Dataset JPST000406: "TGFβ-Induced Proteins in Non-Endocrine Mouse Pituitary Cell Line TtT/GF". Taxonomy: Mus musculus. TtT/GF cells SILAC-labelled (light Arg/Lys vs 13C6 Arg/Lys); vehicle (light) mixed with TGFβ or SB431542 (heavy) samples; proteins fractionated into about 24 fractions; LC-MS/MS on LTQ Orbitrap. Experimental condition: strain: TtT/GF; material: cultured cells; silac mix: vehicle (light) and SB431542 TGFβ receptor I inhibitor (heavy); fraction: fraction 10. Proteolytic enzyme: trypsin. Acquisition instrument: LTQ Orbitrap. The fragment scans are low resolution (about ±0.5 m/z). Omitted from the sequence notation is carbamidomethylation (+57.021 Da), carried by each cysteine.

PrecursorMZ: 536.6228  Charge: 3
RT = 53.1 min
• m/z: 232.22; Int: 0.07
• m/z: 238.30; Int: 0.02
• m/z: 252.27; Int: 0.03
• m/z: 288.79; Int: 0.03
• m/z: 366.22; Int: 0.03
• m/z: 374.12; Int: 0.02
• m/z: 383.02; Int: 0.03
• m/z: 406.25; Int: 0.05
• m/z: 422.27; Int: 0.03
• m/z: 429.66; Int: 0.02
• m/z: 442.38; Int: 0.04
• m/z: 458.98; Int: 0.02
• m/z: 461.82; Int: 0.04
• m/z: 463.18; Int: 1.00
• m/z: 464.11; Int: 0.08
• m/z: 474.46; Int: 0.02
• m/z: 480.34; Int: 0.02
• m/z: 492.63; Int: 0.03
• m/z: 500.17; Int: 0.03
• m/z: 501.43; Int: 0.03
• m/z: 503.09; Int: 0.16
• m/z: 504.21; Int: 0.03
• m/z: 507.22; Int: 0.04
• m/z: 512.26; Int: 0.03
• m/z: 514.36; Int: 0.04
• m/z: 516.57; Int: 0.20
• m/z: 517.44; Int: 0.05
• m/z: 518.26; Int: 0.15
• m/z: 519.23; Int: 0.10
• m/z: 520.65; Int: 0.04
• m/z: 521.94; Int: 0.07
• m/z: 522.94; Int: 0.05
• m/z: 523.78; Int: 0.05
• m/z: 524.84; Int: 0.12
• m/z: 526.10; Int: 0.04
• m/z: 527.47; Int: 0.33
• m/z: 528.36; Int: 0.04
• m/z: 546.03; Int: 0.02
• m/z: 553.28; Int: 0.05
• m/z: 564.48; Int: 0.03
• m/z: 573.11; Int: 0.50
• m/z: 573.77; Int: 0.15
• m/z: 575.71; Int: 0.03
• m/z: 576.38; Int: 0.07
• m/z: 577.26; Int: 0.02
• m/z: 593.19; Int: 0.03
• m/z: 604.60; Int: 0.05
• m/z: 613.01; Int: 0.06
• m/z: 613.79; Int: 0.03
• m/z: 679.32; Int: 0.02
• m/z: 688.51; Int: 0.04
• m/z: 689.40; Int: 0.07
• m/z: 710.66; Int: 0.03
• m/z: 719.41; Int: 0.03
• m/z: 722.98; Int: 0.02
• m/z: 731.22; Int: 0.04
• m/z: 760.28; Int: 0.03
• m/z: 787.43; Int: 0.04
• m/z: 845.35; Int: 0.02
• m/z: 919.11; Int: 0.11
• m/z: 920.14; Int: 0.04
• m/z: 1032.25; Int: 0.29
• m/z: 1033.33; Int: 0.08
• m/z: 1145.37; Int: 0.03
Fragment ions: y3 (366.22), y4 (463.18), y5 (576.38), y6 (689.40), y10++ (573.77), y12++ (679.32), y13++ (722.98), b8 (919.11), b9 (1032.25), b9++ (516.57), b10 (1145.37), b10++ (573.11), y4 iso1 (464.11), y5 iso1 (577.26), b8 iso1 (920.14), b9 iso1 (1033.33)
Best hit: YSPNTQVEILPQGR(+6.02)
Probability: 0.99
Runners-up: none found
Molecular formula: C64[13C]6H112N20O23; Intensity explained: 53%; Bond coverage: 7 of 13; Source protein: Macrophage-capping protein (Capg, P24452); Residues: 326-339; Protein's organism: Mus musculus; Observed mass: 1606.847 Da; Order not shown by the fragments: P3-N4, T5-E8, Q12-R14